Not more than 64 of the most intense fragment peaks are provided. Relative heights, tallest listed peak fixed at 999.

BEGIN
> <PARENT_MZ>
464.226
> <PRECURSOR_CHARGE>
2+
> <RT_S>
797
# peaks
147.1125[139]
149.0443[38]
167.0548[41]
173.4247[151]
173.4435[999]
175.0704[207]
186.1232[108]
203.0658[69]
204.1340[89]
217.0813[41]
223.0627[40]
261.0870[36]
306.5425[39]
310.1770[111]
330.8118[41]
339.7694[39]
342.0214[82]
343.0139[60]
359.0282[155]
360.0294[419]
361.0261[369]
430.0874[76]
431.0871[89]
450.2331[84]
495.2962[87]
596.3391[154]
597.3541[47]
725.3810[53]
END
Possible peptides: {"DSETGKYK": "99%"}
Mods: none
Formula: C39H62N10O16
Calculated mass: 926.4345 Da
Backbone bonds with an ion: 5 of 7
Species: Clostridioides difficile
Order not shown by the fragments: D1-S2, G5-K6
Labelled peaks: {"y1": 147.1125, "a2": 175.0704, "b2": 203.0658, "y2": 310.1770, "TGKY internal": 450.2331, "y4": 495.2962, "y5": 596.3391, "y6": 725.3810}

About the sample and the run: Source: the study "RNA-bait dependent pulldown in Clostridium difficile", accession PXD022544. The biological source of the sample is Clostridioides difficile 630. Sample details: strain: 630; material: cell lysate; extract: RNA-bait pull-down eluate (streptavidin beads). Digestion protease: trypsin. Recorded with HCD fragmentation (instrument: Orbitrap Fusion).